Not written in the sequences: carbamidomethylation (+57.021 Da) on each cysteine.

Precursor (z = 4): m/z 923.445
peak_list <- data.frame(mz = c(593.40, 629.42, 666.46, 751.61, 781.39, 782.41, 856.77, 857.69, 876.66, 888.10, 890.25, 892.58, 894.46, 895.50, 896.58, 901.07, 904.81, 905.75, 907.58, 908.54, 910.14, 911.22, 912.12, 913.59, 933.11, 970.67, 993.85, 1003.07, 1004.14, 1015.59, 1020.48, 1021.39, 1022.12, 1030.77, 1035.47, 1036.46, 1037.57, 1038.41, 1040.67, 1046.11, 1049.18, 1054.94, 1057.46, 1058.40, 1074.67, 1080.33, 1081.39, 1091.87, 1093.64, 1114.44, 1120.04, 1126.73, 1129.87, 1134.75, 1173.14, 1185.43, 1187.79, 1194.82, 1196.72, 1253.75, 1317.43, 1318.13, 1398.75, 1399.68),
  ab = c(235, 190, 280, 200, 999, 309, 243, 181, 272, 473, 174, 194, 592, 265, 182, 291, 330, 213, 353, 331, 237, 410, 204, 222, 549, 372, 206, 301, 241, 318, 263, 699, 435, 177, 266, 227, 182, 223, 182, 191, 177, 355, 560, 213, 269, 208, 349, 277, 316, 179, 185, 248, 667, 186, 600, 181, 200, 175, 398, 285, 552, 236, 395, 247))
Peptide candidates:
1. LTVVDTPGFGDSLN(deam)SQDCFKPIIQYIDSQFER | 0.45
2. LTVVDTPGFGDSLNSQ(deam)DCFKPIIQYIDSQFER | 0.25
3. LTVVDTPGFGDSLNSQDCFKPIIQYIDSQFER at M+1 | 0.05
Observed mass: 3689.751 Da
Peak identities, taking the likeliest candidate: 593.40 (y9(2+)), 629.42 (b6), 666.46 (y5), 781.39 (y6), 782.41 (y6 13C), 892.58 (y14(2+)), 894.46 (y7), 895.50 (y7 13C), 1057.46 (y8), 1058.40 (y8 13C), 1126.73 (y29(3+)), 1185.43 (y9), 1253.75 (b23(2+)), 1318.13 (b24(2+))

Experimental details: Sample origin: Magallana gigas. The sample: material: gill mitochondria; extract: phosphoprotein-enriched mitochondrial proteins. Proteins were digested with trypsin. Fragment tolerance: 0.5 m/z.